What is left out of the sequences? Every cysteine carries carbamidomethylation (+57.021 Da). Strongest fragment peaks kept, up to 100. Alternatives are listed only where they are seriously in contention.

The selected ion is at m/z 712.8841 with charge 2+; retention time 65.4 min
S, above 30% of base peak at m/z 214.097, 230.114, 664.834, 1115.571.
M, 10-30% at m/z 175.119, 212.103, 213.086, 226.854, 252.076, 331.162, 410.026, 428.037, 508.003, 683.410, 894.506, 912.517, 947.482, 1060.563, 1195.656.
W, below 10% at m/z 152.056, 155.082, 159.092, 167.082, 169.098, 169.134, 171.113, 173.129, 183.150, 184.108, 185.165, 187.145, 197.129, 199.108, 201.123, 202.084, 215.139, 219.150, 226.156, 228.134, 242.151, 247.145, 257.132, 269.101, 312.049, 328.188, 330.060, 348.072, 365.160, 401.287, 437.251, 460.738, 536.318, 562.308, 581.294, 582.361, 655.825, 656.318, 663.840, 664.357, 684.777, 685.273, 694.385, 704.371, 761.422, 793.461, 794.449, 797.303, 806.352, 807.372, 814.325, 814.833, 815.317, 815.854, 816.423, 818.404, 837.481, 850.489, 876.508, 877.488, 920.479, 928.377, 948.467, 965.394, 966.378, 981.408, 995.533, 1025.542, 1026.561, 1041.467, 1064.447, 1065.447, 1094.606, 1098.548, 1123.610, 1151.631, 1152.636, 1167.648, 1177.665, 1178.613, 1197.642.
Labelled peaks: {"y2 +PN": 230.114, "y3 +T": 331.162, "y9": 912.517, "y10 +N": 1026.561, "y11 +P": 1123.610, "y11++": 562.308, "b2 +GL": 171.113, "b10": 995.533, "b11 +V": 1094.606, "b12 +T": 1195.656, "y2-H2O": 212.103, "y2-NH3": 213.086, "y9-H2O": 894.506, "b12-NH3": 1178.613, "parent-NH3++": 704.371, "int(PNPK)": 437.251, "int(PNPKV)": 536.318, "int(PKVGTV)": 582.361}
Assignment: GLMPNPKVGTVTPN [almost certain]
PTMs: none | Molecular formula: C62H105N17O19S | Precursor mass error: +3.0 ppm | Explained intensity: 28% | Bonds covered: 7 of 13 | Protein's organism: Escherichia coli | Termini: one end was not made by the enzyme

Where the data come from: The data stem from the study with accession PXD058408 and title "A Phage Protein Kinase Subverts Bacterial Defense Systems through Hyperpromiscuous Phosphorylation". Sample origin: Escherichia coli. The sample: material: cells. The digest was prepared with trypsin. The spectra were recorded with HCD fragmentation.